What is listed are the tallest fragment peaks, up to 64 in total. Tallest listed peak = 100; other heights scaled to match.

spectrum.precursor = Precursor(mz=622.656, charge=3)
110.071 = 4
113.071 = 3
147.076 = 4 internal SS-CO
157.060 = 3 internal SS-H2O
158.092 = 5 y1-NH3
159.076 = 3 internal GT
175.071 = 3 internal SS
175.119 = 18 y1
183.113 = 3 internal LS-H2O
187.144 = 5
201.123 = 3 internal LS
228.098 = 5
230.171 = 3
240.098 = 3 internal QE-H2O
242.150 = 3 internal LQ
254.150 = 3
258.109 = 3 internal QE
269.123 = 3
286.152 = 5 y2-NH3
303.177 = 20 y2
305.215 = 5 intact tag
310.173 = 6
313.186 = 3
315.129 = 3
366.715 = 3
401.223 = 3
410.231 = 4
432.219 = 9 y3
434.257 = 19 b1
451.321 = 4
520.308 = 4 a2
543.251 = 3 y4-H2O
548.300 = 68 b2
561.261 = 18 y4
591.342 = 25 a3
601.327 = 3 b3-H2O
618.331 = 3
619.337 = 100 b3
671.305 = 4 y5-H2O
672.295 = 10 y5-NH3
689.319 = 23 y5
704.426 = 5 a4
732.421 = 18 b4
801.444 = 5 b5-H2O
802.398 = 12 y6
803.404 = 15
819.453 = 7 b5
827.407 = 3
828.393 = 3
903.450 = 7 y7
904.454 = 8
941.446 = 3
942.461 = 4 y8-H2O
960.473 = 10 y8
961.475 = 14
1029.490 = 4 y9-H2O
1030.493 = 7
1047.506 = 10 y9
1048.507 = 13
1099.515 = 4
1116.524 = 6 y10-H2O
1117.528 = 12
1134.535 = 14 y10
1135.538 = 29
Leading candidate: (+304.21)-ENALSSGTLQEEQR
Certainty: confident, 99%
Chemical formula: C70[13C]7H129N21[15N]2O30; Calculated monoisotopic mass: 1864.9451 Da; Backbone bonds with an ion: 13 of 13; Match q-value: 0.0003; Taxon: Homo sapiens

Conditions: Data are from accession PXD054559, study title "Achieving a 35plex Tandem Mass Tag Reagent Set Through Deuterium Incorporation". Sample from Homo sapiens. Recorded for this sample: material: cells. The proteins underwent trypsin digestion. The data were collected using HCD fragmentation.